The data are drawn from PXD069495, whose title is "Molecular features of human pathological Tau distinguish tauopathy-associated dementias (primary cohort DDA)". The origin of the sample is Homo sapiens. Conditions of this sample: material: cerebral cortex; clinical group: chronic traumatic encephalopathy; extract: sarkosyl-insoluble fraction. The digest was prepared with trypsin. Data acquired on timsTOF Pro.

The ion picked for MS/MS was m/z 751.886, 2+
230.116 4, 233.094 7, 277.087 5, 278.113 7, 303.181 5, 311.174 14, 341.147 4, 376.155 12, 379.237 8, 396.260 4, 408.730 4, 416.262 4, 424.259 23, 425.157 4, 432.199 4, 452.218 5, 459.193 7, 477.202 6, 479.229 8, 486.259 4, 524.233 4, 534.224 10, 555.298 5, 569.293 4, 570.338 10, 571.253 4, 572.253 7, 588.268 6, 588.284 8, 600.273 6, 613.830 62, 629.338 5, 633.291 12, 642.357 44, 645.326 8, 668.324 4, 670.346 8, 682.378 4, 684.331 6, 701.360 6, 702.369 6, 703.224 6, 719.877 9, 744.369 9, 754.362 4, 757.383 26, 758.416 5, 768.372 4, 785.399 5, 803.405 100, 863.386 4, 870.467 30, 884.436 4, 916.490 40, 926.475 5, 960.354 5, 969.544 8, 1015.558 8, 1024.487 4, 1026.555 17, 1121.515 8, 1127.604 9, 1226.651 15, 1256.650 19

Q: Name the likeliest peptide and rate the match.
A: VM[+15.9949]ETGVIDPEIQR
Chance of being right: 99%

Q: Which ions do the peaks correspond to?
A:
y2: 303.181
y3: 416.262
y5: 642.357
y6: 757.383
y7: 870.467
y8: 969.544
y9: 1026.555
y10: 1127.604
y11: 1256.650
b3: 376.155
b4: 477.202
b5: 534.224
b6: 633.291
y10-18(2+): 555.298
b4-18: 459.193
b6-64: 569.293
b7-64: 682.378
precursor-64(2+): 719.877
Likely co-fragmented peptide: YNPNVLPVQC[+71.0371]TGK, 2+, precursor 752.39. Ions: b2 278.113, y4 479.229, b6 701.360, y7 803.405, y8 916.490, y9 1015.558, y11 1226.651